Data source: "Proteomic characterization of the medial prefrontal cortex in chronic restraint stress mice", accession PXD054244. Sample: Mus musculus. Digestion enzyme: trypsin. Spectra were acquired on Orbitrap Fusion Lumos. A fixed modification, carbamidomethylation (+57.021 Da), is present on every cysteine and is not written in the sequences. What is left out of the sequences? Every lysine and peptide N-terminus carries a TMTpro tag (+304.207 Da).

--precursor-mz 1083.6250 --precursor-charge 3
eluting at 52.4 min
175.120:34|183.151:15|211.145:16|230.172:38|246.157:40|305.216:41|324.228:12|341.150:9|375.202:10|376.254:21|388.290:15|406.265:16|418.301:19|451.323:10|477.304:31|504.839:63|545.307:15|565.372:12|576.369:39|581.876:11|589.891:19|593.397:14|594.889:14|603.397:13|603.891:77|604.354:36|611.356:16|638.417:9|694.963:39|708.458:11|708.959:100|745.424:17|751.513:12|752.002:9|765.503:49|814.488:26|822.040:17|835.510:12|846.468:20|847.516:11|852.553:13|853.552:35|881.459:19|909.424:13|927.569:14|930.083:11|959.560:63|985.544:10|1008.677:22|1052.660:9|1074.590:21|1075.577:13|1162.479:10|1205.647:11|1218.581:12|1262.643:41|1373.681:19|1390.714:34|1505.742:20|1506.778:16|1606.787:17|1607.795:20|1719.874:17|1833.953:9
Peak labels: 175.120 -> y1 | 246.157 -> y2 | 375.202 -> y3 | 545.307 -> y5 | 745.424 -> y7 | 846.468 -> y8 | 959.560 -> y9 | 1074.590 -> y10 | 1262.643 -> y12 | 1390.714 -> y13 | 1505.742 -> y14 | 1606.787 -> y15 | 1719.874 -> y16 | 406.265 -> b1 | 477.304 -> b2 | 576.369 -> b3 | 1008.677 -> b4 | 504.839 -> b4^2+ | 603.891 -> b6^2+ | 708.959 -> b8^2+ | 765.503 -> b9^2+ | 822.040 -> b10^2+ | 930.083 -> b12^2+ | 1373.681 -> y13-NH3 | 594.889 -> b6-H2O^2+ | 183.151 -> PI-CO internal | 211.145 -> PI internal | 324.228 -> PII internal | 305.216 -> tag ion | 1607.795 -> y15 isotope
Best match: TAVKPTPIILTDQGMDLTSLAVEAR, 99%
Explained intensity: 62%
Bonds covered: 19 of 24
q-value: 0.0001
Source protein: Protein bassoon (Bsn, O88737)
Position in protein: 1673-1697
Species: Mus musculus